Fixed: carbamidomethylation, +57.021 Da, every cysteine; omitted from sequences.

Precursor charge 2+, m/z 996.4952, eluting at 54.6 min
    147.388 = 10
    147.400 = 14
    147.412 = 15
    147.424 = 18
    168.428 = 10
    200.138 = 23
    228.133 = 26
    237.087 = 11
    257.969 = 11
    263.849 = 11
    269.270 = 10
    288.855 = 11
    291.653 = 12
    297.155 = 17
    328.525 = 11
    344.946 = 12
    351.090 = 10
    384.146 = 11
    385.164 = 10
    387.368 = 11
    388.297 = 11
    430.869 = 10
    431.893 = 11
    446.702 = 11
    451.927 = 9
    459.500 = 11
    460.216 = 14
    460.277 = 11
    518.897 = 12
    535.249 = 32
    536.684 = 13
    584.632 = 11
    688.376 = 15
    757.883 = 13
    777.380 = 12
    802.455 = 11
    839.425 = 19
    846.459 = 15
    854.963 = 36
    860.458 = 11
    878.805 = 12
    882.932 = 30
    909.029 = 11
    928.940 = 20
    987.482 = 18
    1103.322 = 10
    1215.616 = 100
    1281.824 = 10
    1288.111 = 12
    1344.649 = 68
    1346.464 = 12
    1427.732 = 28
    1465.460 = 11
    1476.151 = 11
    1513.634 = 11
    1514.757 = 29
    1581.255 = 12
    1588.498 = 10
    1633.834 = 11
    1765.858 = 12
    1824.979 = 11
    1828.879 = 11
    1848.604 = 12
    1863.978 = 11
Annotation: 688.376 -> y6, 1215.616 -> y11, 1344.649 -> y12, 1514.757 -> y14, 757.883 -> y14^2, 839.425 -> y15^2, 882.932 -> y16^2, 228.133 -> b2, 535.249 -> b5, 777.380 -> b7, 297.155 -> b3-H2O, 460.216 -> b4-H2O, 200.138 -> a2, 987.482 -> p-H2O^2
Suggested sequence: NISYGIEPMEAVSGFIHK 90%
PTMs: none | Elemental formula: C90H138N22O27S | Theoretical neutral mass: 1990.9822 Da | Precursor mass error: -3.2 ppm | Bonds covered: 7 of 17 | Residues whose order the peaks leave open: N1-I2, P8-V12, S13-K18

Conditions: Fragmentation by HCD. Material: synthetic peptides.